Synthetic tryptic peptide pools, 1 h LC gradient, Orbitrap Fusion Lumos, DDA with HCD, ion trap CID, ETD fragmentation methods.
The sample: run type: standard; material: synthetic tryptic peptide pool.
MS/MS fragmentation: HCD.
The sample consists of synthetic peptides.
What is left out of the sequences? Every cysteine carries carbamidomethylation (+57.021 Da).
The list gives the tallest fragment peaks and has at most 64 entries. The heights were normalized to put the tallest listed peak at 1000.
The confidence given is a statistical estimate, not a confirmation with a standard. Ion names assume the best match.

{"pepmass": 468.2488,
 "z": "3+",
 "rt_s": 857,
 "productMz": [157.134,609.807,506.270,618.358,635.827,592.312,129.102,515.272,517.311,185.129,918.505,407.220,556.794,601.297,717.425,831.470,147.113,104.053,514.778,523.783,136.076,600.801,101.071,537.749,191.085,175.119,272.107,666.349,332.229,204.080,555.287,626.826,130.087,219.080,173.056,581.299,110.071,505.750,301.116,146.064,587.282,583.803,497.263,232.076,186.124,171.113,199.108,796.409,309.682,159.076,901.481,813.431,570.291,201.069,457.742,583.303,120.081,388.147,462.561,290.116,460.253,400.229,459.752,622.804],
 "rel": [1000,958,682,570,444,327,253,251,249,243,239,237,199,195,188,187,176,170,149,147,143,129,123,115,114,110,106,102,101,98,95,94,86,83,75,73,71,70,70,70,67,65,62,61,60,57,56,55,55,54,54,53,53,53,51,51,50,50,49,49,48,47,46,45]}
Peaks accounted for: 101.071: imm. Q, 129.102: y1-H2O, 130.087: y1-NH3, 147.113: y1, 157.134: a2, 159.076: int TG, 171.113: int LG, 173.056: int GD, 185.129: b2, 186.124: int GK, 301.116: int GDQ, 309.682: y6^2, 332.229: y3, 388.147: int GDQS, 459.752: y9^2, 460.253: y9^2 isotope, 514.778: y10-H2O^2, 515.272: y10-NH3^2, 517.311: y5, 523.783: y10^2, 581.299: y11^2, 600.801: y12-H2O^2, 601.297: y12-NH3^2, 609.807: y12^2, 618.358: y6, 666.349: y13^2, 717.425: y7, 831.470: y8, 901.481: y9-NH3, 918.505: y9
Peptide: ALGDQSNVTGQGKK
How sure: firm, 99%
Other possibilities: none
Modifications: none
Molecular formula: C57H99N19O22
Precursor mass error: +2.4 ppm
Share of listed intensity explained: 59%
Cleavages seen: 11 of 13
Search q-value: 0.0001